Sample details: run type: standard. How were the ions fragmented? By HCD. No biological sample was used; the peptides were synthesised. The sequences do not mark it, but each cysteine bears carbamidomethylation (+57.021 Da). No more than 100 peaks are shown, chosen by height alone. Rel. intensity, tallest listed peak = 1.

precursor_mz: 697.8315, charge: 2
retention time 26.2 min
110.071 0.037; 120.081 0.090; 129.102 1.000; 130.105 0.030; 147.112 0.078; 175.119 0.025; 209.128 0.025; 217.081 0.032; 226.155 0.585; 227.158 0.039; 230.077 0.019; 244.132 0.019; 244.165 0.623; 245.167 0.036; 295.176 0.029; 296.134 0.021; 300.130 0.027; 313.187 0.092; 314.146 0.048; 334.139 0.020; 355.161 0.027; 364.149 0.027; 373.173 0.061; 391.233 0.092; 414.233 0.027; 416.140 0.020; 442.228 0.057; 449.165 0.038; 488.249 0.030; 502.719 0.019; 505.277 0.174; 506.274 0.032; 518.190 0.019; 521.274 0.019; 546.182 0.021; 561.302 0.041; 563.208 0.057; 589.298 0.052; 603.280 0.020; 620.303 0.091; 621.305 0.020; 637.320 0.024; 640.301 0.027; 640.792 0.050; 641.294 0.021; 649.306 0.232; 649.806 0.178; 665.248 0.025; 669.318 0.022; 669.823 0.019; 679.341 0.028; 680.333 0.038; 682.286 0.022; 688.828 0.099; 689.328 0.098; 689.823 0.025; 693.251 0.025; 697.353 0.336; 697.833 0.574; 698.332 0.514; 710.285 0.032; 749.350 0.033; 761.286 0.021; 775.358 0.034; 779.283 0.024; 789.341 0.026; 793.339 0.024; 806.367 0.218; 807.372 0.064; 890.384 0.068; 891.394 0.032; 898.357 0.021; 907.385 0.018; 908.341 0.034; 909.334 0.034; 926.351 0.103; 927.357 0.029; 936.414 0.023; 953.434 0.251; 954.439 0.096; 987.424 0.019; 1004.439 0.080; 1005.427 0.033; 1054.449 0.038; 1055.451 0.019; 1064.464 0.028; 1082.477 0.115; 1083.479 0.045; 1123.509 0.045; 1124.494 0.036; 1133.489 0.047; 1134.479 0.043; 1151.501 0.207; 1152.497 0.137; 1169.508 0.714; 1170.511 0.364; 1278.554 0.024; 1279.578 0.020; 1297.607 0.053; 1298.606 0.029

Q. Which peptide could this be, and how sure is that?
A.
1. PKSEFGEDNFPK - 99%

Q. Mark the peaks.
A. y(1)-H2O (129.102); y(10) (1169.508); y(2) (244.165); b(2) (226.155); precursor++ (697.833); precursor++ iso1 (698.332); y(10) iso1 (1170.511); y(8) (953.434); y(11)++ (649.306); y(7) (806.367); b(10) (1151.501); y(11)++ iso1 (649.806); y(4) (505.277); b(10) iso1 (1152.497); y(9) (1082.477); precursor-H2O++ (688.828); precursor-H2O++ iso1 (689.328); y(8) iso1 (954.439); b(3) (313.187); y(3) (391.233); y(5) (620.303); F immonium (120.081); b(9) (1004.439); y(1) (147.112); b(8) (890.384); y(7) iso1 (807.372); b(4) (442.228); y(11) (1297.607); b(5) (589.298); y(11)-NH3++ (640.792); b(10)-H2O (1133.489); y(9) iso1 (1083.479); a(10) (1123.509); a(5) (561.302); b(2) iso1 (227.158); int FGED (449.165); y(2) iso1 (245.167); b(7) (775.358); y(6) (749.350); int SE (217.081); b(8) iso1 (891.394); y(4)-NH3 (488.249); y(1)-H2O iso1 (130.105); y(11) iso1 (1298.606); b(3)-H2O (295.176); y(9)-H2O (1064.464); y(11)-H2O++ (640.301); a(4) (414.233); int SEF (364.149); y(7)-NH3 (789.341); b(2)-NH3 (209.128); y(8)-NH3 (936.414); y(11)-NH3++ iso1 (641.294); int GEDN (416.140); y(5)-NH3 (603.280); y(5) iso1 (621.305); int EFG (334.139); int DN (230.077); b(9)++ (502.719)

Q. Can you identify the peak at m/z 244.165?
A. m/z 244.165 represents y(2), namely the last 2 residues (PK), charge 1+.

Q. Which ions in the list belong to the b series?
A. b2, b3, b4, b5, b7, b8, b9 and b10.

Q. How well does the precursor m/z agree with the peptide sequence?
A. Error -2.1 ppm vs. calculated m/z 697.8330.

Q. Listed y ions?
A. y1, y2, y3, y4, y5, y6, y7, y8, y9, y10 and y11.